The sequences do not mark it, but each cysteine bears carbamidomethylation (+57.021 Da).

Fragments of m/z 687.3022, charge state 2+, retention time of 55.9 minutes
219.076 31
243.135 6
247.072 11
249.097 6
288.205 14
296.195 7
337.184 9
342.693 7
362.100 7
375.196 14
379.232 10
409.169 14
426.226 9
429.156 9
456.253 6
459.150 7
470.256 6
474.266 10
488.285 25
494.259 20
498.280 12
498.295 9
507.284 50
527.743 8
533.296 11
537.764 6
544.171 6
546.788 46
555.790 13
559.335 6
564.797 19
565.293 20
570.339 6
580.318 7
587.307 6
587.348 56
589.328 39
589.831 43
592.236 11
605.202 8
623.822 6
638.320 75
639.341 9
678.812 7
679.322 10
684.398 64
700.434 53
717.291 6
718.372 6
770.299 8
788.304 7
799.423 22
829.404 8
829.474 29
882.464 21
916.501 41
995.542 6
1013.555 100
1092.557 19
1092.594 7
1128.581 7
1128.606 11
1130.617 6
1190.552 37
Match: LS[Phospho]LT[Phospho]DPLVAER
Probability correct: 0.99
Elemental formula: C53H94N14O24P2; Share of listed intensity explained: 26%; Bonds covered: 5 of 10; Observed mass: 1372.590 Da; Order taken from the database: L1-T4, A9-R11
Peak assignments:
  375.196 y3
  474.266 y4
  587.348 y5
  684.398 y6
  799.423 y7
  456.253 y4-H2O
  882.464 y8-H3PO4
  995.542 y9-H3PO4
  498.280 y9-H3PO4++
  296.195 b3-H3PO4
  592.236 b5-H3PO4
  638.320 precursor-H3PO4++
Likely interfering peptide: DMDPSELVEALR (2+, m/z 687.82): b2 247.072, b3 362.100, b4 459.150, y6 700.434, b7 788.304, y7 829.474, y8 916.501, y9 1013.555, y10 1128.581

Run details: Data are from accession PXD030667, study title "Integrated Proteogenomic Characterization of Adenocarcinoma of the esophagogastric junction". Species: Homo sapiens. Digest: trypsin. Source instrument: autoflex.